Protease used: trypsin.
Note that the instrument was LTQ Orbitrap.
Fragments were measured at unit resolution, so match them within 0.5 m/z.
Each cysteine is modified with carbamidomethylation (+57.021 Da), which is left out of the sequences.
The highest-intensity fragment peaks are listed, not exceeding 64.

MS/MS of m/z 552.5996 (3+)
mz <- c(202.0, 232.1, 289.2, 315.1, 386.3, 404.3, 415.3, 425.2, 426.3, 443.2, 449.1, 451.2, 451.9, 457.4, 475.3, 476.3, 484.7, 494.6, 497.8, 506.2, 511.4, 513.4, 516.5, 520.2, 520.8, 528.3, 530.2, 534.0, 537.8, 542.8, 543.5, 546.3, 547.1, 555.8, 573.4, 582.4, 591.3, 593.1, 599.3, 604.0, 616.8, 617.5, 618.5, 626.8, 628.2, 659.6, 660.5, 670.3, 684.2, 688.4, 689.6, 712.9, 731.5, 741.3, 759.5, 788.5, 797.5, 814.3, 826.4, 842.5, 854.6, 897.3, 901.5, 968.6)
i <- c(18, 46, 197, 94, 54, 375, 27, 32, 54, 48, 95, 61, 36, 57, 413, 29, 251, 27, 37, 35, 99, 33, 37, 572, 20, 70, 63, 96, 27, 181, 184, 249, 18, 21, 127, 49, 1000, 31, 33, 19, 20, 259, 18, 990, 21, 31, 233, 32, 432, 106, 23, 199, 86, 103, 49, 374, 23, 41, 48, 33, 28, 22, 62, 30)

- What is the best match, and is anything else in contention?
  {"RGPGGESGGAAAAAAADGGR": "95%"}

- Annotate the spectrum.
  591.3: b15++, 626.8: b16++, 520.2: b13++, 684.2: b17++, 475.3: y5, 404.3: y4, 617.5: y7, 484.7: b12++, 546.3: y6, 712.9: b18++ or y18-H2O++, 289.2: y3, 542.8: y14-H2O++, 688.4: y8, 511.4: b13-H2O++, 449.1: b11++, 528.3: y6-H2O, 901.5: y11, 451.2: y11++, 386.3: y4-H2O, 759.5: y9, 826.4: b10, 232.1: y2, 599.3: y7-H2O, 425.2: b5, 968.6: b12, 476.3: y5 iso1, 555.8: b14++, 618.5: y7 iso1, 547.1: y6 iso1